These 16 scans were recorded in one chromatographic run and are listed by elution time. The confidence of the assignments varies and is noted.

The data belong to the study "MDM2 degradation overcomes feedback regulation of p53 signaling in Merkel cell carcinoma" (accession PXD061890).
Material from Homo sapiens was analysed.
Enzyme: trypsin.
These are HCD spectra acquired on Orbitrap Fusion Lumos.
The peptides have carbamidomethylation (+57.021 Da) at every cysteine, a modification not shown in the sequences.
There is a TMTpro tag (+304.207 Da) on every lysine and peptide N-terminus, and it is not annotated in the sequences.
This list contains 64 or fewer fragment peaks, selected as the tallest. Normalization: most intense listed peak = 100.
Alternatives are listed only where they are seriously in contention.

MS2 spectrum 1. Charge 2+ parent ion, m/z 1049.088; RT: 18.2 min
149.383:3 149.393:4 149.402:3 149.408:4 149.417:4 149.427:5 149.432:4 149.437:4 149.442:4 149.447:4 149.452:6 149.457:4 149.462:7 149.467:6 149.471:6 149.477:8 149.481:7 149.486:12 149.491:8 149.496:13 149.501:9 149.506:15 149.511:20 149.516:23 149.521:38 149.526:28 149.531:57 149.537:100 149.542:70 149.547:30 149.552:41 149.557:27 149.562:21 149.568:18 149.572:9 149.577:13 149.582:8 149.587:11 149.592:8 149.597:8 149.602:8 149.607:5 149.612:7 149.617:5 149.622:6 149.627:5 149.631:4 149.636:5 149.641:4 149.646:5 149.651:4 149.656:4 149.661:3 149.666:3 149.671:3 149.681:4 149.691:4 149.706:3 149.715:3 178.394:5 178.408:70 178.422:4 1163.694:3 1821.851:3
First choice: PETQSSPITVQSSK
Chance of being right: 0.60
Alternatives: none of these (0.40)
Precursor neutral mass: 2096.161 Da
Fragment ions:
y8	1163.69

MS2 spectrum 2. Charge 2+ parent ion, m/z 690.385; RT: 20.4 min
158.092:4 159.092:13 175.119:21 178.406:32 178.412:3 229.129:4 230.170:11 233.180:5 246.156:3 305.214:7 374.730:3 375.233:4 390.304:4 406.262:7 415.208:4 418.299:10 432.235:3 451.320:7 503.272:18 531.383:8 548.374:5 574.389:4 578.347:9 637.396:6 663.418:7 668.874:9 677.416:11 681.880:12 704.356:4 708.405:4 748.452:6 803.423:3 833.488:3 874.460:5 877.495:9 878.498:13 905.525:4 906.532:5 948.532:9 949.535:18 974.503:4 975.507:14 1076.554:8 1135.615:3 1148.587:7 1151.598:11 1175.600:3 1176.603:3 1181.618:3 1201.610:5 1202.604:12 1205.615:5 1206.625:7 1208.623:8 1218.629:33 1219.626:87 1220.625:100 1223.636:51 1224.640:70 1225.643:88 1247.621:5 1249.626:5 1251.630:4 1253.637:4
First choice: TTAVAEAWAR
Chance of being right: 0.99
Explained intensity: 15% | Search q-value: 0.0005 | Precursor neutral mass: 1378.755 Da | Order not shown by the fragments: T2-A3
Fragment ions:
y1	175.12
y2	246.16
y3	432.24
y4	503.27
y9	974.50
b1	406.26
b3	578.35
b4	677.42
b5	748.45
b6	877.50
b7	948.53
y1-NH3	158.09
y2-NH3	229.13
y3-NH3	415.21
immonium W	159.09
cleaved tag	305.21

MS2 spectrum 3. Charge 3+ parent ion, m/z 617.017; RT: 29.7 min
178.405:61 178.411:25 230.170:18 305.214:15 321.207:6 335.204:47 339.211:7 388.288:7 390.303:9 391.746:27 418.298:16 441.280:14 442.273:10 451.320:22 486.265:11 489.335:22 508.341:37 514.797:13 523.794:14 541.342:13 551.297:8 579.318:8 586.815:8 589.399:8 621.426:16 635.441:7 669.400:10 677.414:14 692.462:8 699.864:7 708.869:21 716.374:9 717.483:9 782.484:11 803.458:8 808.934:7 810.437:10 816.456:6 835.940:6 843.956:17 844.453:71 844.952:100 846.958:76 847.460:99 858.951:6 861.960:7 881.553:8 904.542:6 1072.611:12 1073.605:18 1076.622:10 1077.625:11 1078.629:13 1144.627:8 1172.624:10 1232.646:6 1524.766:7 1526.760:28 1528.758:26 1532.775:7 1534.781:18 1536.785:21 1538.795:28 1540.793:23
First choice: no peptide assigned
Precursor neutral mass: 1848.029 Da

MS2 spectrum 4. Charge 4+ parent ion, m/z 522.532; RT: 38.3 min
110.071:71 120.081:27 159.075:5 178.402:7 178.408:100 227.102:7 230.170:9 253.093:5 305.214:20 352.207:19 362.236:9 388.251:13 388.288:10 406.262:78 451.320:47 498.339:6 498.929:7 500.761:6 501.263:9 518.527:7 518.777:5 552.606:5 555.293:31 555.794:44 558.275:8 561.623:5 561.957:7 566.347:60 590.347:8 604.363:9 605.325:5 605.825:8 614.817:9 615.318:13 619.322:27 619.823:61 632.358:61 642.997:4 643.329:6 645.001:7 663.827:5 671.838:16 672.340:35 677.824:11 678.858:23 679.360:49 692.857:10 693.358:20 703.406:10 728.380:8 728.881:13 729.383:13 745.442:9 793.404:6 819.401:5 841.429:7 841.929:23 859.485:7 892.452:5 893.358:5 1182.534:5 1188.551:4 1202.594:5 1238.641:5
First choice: TPELNLDQFHDK and a sodium ion in place of a proton (+21.982 Da), position not fixed by the fragments
Chance of being right: 0.90
Precursor neutral mass: 2086.099 Da
Fragment ions:
y1	451.32
y2	566.35
y3	703.41
y3++	352.21
y6++	558.28
y7++	614.82
y8++	671.84
y9++	728.38
y11++	841.43
b1	406.26
b3	632.36
b4	745.44
b5	859.49
a3	604.36
immonium H	110.07
immonium F	120.08
cleaved tag	305.21
y7++ isotope	615.32
y9++ isotope	728.88
y9++ 2nd isotope	729.38

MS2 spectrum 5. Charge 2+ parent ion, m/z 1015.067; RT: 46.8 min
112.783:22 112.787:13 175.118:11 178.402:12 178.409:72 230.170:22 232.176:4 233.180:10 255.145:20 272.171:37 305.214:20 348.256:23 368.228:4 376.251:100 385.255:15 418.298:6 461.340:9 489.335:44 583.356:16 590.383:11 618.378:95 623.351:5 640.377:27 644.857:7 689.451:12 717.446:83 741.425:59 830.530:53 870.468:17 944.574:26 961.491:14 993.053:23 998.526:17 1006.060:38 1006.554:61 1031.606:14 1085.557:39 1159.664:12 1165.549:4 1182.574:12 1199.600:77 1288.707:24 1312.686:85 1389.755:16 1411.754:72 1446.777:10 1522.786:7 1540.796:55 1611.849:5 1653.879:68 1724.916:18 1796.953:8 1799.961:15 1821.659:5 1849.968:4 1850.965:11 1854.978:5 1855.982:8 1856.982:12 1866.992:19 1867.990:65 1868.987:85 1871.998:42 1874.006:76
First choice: ALEVLNSQETGPTLPR
Chance of being right: 0.99
Explained intensity: 69% | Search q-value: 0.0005 | Precursor neutral mass: 2028.119 Da | Order not shown by the fragments: P12-T13
Fragment ions:
y1	175.12
y2	272.17
y3	385.26
y5	583.36
y6	640.38
y7	741.43
y8	870.47
y9	998.53
y10	1085.56
y11	1199.60
y12	1312.69
y13	1411.75
y14	1540.80
y15	1653.88
b1	376.25
b2	489.34
b3	618.38
b4	717.45
b5	830.53
b6	944.57
b7	1031.61
b8	1159.66
b9	1288.71
b10	1389.76
b11	1446.78
y2-NH3	255.15
y3-NH3	368.23
y6-NH3	623.35
y11-NH3	1182.57
y14-H2O	1522.79
a1	348.26
a2	461.34
a3	590.38
a4	689.45
prec-H2O++	1006.06
prec-NH3++	1006.55
cleaved tag	305.21

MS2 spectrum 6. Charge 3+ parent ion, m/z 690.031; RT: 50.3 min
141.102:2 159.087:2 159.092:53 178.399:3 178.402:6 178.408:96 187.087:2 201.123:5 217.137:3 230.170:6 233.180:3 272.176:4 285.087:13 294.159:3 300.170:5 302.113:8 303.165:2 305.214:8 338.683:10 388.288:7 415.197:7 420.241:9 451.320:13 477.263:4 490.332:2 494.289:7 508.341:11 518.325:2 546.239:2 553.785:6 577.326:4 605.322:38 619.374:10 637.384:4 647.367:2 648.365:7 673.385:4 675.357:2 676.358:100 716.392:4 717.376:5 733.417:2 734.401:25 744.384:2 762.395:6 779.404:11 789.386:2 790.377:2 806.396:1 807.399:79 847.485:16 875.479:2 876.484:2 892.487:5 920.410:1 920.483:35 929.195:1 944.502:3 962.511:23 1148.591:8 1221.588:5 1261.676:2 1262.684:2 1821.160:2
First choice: DGQAMLWDLN(-nh3)EGK
Chance of being right: 0.75
Alternatives: none of these (0.25)
Precursor neutral mass: 2067.071 Da
Fragment ions:
y1	451.32
y2	508.34
y3	637.38
y4	734.40
y5	847.49
y6	962.51
y7	1148.59
y8	1261.68
b1	420.24
b2	477.26
b3	605.32
b4	676.36
b5	807.40
b6	920.48
b8	1221.59
y2-H2O	490.33
y3-H2O	619.37
y4-H2O	716.39
y4-NH3	717.38
y6-H2O	944.50
b5-H2O	789.39
b5-NH3	790.38
a3	577.33
a4	648.37
a5	779.40
a6	892.49
int(LW-CO)	272.18
int(LW)	300.17
int(WD)	302.11
int(LWD)	415.20
int(MLWD)	546.24
immonium W	159.09
cleaved tag	305.21
y8 isotope	1262.68

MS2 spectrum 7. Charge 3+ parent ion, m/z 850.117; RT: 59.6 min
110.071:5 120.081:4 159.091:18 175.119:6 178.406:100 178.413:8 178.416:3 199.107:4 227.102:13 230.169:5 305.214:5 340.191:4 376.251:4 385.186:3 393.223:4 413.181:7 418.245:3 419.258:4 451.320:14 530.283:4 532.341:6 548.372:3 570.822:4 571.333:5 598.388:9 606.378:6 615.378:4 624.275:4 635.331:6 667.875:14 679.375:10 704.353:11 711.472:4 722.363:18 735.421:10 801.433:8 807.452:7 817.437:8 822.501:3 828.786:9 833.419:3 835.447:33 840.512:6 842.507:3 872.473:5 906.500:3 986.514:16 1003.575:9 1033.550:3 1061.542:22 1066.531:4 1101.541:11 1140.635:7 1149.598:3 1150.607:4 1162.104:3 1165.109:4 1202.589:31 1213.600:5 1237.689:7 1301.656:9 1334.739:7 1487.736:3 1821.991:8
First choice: NLM(ox)VQCFPPHYEIFK at M+1
Chance of being right: 0.99
Explained intensity: 26% | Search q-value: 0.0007 | Precursor neutral mass: 2547.329 Da (M+1 peak) | Order not shown by the fragments: V4-Q5
Fragment ions:
y1	451.32
y2	598.39
y3	711.47
y4	840.51
y5	1003.58
y6	1140.64
y6++	570.82
y7	1237.69
y8	1334.74
y8++	667.88
b1	419.26
b2	532.34
b3	679.38
b5	906.50
b6	1066.53
b7	1213.60
y4-H2O	822.50
b3-CH4SO	615.38
b5-CH4SO	842.51
b7-CH4SO	1149.60
int(PPHYE)	624.28
immonium H	110.07
immonium F	120.08
cleaved tag	305.21
b7-CH4SO isotope	1150.61

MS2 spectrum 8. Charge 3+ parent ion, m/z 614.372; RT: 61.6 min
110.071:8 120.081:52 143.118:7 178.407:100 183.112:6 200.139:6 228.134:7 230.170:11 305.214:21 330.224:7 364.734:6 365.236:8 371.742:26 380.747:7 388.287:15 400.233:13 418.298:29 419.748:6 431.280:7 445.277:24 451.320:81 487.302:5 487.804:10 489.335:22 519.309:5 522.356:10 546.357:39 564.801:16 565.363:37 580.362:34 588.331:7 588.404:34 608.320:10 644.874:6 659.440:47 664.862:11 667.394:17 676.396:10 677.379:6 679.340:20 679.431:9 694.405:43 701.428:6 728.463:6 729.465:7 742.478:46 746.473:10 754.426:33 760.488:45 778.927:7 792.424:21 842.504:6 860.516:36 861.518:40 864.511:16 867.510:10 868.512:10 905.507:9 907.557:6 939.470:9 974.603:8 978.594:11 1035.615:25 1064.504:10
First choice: IQLSNILSSEK at M+1
Chance of being right: 0.99
Explained intensity: 35% | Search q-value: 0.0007 | Precursor neutral mass: 1840.094 Da (M+1 peak) | Order not shown by the fragments: none
Fragment ions:
y1	451.32
y2	580.36
y3	667.39
y4	754.43
y5	867.51
b1	418.30
b2	546.36
b3	659.44
b4	746.47
b5	860.52
b4-H2O	728.46
b5-H2O	842.50
cleaved tag	305.21
b4-H2O isotope	729.47
b5 isotope	861.52
y5 isotope	868.51

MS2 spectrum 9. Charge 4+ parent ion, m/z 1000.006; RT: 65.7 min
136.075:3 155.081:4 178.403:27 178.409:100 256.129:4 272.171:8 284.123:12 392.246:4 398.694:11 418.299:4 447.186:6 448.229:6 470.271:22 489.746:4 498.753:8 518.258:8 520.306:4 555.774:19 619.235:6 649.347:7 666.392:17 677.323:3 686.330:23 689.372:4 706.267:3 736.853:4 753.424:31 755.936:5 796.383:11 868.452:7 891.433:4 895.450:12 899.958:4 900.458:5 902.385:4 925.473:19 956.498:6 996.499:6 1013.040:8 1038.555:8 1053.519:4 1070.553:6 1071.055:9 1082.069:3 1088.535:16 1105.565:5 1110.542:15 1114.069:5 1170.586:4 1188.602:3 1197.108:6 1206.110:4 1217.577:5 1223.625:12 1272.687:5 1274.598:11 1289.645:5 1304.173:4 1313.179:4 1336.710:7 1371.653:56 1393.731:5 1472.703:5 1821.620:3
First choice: SQEM(ox)VTGGILGPGNHLLDSPSLTPGEYGDSPVPTPR at M+1
Chance of being right: 0.99
Explained intensity: 64% | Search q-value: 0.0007 | Precursor neutral mass: 3995.995 Da (M+1 peak) | Order not shown by the fragments: P12-H15, P20-S21, P31-V32, P33-T34, P35-R36
Fragment ions:
y2	272.17
y4	470.27
y6	666.39
y7	753.42
y8	868.45
y9	925.47
y10	1088.54
y11	1217.58
y12	1274.60
y13	1371.65
y13++	686.33
y14	1472.70
y14++	736.85
b1	392.25
b2	520.31
b3	649.35
b4	796.38
b5	895.45
b6	996.50
b7	1053.52
b8	1110.54
b9	1223.63
b10	1336.71
b11	1393.73
b15++	899.96
b16++	956.50
b17++	1013.04
b18++	1070.55
b19++	1114.07
b21++	1206.11
b23++	1313.18
y13-H2O++	677.32
b19-NH3++	1105.57
b21-H2O++	1197.11
b23-H2O++	1304.17
int(GP)	155.08
int(TPG)	256.13
int(PGE)	284.12
int(PGEY)	447.19
int(PGEYGD)	619.24
immonium Y	136.08
b15++ isotope	900.46
b18++ isotope	1071.06

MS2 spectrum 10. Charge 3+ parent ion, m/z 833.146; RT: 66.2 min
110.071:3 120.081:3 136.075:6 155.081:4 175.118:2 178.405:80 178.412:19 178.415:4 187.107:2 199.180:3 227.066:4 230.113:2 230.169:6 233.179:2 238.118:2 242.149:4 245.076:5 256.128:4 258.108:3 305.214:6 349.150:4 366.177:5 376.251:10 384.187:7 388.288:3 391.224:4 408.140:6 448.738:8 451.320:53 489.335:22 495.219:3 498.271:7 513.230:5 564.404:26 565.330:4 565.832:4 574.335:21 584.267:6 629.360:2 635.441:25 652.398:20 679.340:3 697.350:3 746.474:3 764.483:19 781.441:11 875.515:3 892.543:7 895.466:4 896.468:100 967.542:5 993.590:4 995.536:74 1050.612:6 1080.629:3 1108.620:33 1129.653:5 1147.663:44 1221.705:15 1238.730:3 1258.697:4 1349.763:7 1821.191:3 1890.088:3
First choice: ALYEDVILQPGTQEALK at M+1
Chance of being right: 0.99
Explained intensity: 77% | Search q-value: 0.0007 | Precursor neutral mass: 2496.416 Da (M+1 peak) | Order not shown by the fragments: none
Fragment ions:
y1	451.32
y2	564.40
y3	635.44
y4	764.48
y5	892.54
y6	993.59
y7	1050.61
y8	1147.66
y8++	574.34
b1	376.25
b2	489.34
b3	652.40
b4	781.44
b5	896.47
b6	995.54
b7	1108.62
b8	1221.71
b9	1349.76
y4-H2O	746.47
y5-NH3	875.52
y8-H2O	1129.65
y8-H2O++	565.33
y9-NH3	1258.70
y9-H2O++	629.36
a6	967.54
a7	1080.63
int(PG)	155.08
int(ED-H2O)	227.07
int(TQ)	230.11
int(PGT-H2O)	238.12
int(LQ)	242.15
int(ED)	245.08
int(PGT)	256.13
int(QE)	258.11
int(QPGT)	384.19
int(YED)	408.14
int(PGTQE)	513.23
int(PGTQEA)	584.27
immonium Y	136.08
cleaved tag	305.21
y8-H2O++ isotope	565.83

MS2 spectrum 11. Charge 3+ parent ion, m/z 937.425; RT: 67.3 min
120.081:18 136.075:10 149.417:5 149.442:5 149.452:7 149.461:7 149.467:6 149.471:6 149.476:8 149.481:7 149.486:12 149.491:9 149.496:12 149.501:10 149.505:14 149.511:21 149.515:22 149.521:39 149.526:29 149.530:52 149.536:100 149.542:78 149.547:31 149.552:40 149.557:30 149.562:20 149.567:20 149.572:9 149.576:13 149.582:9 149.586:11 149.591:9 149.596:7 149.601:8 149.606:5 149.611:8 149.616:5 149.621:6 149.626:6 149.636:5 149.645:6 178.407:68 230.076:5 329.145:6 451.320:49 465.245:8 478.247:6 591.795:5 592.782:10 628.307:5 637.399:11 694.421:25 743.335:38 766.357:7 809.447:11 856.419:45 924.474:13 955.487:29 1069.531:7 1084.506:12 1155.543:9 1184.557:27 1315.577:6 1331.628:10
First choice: CYDLVNDFYCACDDGWK at M+1
Chance of being right: 0.99
Explained intensity: 30% | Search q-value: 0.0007 | Precursor neutral mass: 2809.253 Da (M+1 peak) | Order not shown by the fragments: none
Fragment ions:
y1	451.32
y2	637.40
y3	694.42
y4	809.45
y5	924.47
y6	1084.51
y7	1155.54
y8	1315.58
b1	465.25
b2	628.31
b3	743.34
b4	856.42
b5	955.49
b6	1069.53
b7	1184.56
b8	1331.63
int(VND)	329.15
immonium F	120.08
immonium Y	136.08

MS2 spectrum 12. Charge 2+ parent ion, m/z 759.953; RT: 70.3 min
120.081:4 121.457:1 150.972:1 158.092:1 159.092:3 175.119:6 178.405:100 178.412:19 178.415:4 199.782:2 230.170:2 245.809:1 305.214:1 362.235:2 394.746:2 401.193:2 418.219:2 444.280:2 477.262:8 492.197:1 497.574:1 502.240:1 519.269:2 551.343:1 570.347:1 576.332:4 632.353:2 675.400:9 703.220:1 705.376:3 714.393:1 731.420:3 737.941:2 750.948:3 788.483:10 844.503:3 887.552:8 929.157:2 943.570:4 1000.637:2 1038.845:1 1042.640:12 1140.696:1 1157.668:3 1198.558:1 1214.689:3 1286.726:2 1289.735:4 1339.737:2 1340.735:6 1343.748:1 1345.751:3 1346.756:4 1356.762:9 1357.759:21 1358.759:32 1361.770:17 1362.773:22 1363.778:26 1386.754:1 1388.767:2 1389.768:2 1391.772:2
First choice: GDVVIVLTGWR
Chance of being right: 0.99
Explained intensity: 23% | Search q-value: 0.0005 | Precursor neutral mass: 1517.891 Da | Order not shown by the fragments: G9-W10
Fragment ions:
y1	175.12
y3	418.22
y4	519.27
y5	632.35
y6	731.42
y7	844.50
y8	943.57
y9	1042.64
y10	1157.67
b1	362.24
b2	477.26
b3	576.33
b4	675.40
b5	788.48
b6	887.55
b7	1000.64
y1-NH3	158.09
y3-NH3	401.19
y4-NH3	502.24
y6-NH3	714.39
b9-H2O	1140.70
prec-H2O++	750.95
immonium W	159.09
cleaved tag	305.21

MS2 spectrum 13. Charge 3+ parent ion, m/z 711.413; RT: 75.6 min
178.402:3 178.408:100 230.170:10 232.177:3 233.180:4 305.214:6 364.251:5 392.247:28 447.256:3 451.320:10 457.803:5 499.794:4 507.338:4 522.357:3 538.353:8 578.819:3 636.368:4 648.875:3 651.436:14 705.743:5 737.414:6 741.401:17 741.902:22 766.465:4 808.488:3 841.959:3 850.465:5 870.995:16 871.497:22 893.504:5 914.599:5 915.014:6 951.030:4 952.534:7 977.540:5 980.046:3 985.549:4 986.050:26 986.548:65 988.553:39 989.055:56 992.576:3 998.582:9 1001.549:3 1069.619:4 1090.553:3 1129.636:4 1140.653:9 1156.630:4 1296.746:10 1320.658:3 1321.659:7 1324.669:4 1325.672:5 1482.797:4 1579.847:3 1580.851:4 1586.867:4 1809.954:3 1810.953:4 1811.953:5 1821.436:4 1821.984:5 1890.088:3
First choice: SPFTVGVAAPLDLSK, carrying a sodium ion in place of a proton (+21.982 Da) at an undetermined site
Chance of being right: 0.90
Precursor neutral mass: 2131.217 Da
Fragment ions:
y1	451.32
y2	538.35
y3	651.44
y6	998.58
y6++	499.79
y7	1069.62
y8	1140.65
y10	1296.75
y10++	648.88
y14++	871.00
b1	392.25
b3	636.37
b4	737.41
b6	893.50
b7	992.58
a1	364.25
prec-NH3+++	705.74
cleaved tag	305.21
y14++ isotope	871.50

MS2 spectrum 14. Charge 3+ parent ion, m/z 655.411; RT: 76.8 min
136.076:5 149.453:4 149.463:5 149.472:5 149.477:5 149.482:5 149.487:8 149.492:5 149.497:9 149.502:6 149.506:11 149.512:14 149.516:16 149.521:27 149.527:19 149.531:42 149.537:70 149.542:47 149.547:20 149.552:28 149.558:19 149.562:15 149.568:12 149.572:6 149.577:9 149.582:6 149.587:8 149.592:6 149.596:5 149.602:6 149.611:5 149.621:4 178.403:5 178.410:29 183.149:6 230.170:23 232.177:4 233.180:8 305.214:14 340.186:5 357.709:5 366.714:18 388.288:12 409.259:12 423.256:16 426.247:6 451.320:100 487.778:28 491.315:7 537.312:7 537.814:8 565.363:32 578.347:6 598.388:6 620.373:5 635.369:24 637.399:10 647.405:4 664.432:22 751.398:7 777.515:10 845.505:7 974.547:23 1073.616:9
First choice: SVSGPIEVLLVNK at M+1
Chance of being right: 0.99
Explained intensity: 28% | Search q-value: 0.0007 | Precursor neutral mass: 1963.211 Da (M+1 peak) | Order not shown by the fragments: S1-V2, P5-I6
Fragment ions:
y1	451.32
y2	565.36
y3	664.43
y4	777.52
b2	491.32
b3	578.35
b4	635.37
b6	845.51
b7	974.55
b8	1073.62
y3-NH3	647.41
int(PIE)	340.19
cleaved tag	305.21

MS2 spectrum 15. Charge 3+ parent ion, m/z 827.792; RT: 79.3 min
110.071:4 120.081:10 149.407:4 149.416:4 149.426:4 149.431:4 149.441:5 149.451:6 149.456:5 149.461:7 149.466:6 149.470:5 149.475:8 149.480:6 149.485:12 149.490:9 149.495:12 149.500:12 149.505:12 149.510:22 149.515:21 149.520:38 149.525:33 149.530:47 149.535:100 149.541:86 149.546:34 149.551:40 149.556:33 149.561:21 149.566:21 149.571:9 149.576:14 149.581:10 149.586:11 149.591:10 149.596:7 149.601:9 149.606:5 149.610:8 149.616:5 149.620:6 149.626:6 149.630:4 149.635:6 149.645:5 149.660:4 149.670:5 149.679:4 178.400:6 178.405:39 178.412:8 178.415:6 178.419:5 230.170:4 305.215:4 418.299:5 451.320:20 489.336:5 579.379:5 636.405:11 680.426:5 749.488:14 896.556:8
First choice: IAFIFNNLSQSNM(ox)TQK at M+1
Chance of being right: 0.70
Alternatives: none of these (0.30)
Precursor neutral mass: 2480.354 Da (M+1 peak)
Fragment ions:
y1	451.32
y2	579.38
y3	680.43
b1	418.30
b2	489.34
b3	636.41
b4	749.49
b5	896.56
immonium F	120.08
cleaved tag	305.22

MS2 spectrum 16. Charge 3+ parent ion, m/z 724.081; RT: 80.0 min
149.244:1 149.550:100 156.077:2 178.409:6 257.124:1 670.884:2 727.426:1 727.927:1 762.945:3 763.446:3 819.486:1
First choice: RPNQALLENIALYLTH
Chance of being right: 0.90
Explained intensity: 12% | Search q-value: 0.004 | Precursor neutral mass: 2169.221 Da | Order not shown by the fragments: R1-N9, Y13-L14
Fragment ions:
y1	156.08
y2	257.12
b9++	670.88
b10++	727.43
b11++	762.95
b12++	819.49
b10++ isotope	727.93
b11++ isotope	763.45